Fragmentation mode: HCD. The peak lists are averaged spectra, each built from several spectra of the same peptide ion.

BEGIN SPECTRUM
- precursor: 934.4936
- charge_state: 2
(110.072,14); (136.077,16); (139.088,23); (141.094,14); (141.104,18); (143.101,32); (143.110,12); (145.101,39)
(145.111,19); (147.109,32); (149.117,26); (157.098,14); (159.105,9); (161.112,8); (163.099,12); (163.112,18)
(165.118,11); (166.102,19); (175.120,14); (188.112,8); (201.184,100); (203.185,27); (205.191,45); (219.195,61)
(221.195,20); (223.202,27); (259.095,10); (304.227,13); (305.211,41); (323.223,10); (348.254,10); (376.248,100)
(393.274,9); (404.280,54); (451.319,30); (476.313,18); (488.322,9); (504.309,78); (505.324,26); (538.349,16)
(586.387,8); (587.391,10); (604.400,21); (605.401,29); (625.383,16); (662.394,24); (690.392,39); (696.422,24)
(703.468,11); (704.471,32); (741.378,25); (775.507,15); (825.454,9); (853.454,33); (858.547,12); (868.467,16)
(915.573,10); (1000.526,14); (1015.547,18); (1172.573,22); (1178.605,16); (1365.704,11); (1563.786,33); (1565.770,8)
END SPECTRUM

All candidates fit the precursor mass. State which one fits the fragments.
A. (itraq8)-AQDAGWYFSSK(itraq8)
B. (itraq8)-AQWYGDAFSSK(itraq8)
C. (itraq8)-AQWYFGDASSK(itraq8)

C; (itraq8)-AQWYFGDASSK(itraq8).

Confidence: high
Annotated peaks:
y(1): 451.319
y(2): 538.349
y(3): 625.383
y(4): 696.422
y(6): 868.467
y(7): 1015.547
y(8): 1178.605
b(1): 376.248
b(2): 504.309
b(3): 690.392
b(4): 853.454
b(5): 1000.526
b(7): 1172.573
a(1): 348.254
a(2): 476.313
a(3): 662.394
a(4): 825.454
Imm-Y: 136.077
tag ion: 305.211